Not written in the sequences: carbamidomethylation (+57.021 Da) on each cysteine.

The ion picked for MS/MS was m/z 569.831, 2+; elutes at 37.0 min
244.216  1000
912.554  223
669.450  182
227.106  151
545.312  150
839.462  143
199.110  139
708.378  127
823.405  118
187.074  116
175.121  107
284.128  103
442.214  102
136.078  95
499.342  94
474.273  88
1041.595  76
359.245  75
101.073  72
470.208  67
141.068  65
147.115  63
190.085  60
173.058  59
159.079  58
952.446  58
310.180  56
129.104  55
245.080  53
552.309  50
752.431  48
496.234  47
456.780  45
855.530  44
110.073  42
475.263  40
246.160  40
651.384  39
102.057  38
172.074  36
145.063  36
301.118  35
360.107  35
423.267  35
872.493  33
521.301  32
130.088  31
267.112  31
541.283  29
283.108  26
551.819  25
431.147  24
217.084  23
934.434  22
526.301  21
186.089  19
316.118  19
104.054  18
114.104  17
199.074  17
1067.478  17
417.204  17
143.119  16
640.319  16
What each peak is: 175.121 -> y1 +R | 499.342 -> y4 +PVK | 669.450 -> y6 +VA | 855.530 -> y7 +W | 912.554 -> y8 +G | 456.780 -> y8++ | 1041.595 -> y9 +E | 521.301 -> y9++ | 227.106 -> b2 +PE | 284.128 -> b3 +G | 470.208 -> b4 +W | 640.319 -> b6 +VA | 199.110 -> a2 | 442.214 -> a4 | 102.057 -> immonium E
Possible peptides:
1. PEGWVAPVKR (99%)
Formula: C53H83N15O13; Order not shown by the fragments: V5-A6, P7-K9

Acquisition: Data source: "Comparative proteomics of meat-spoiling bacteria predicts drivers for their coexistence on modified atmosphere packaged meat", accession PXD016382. Experimental condition: material: bacterial cells; medium: meat simulation medium; time: exponential growth phase. Digestion protease: trypsin. Mass spectrometer Q Exactive HF-X, fragmentation HCD.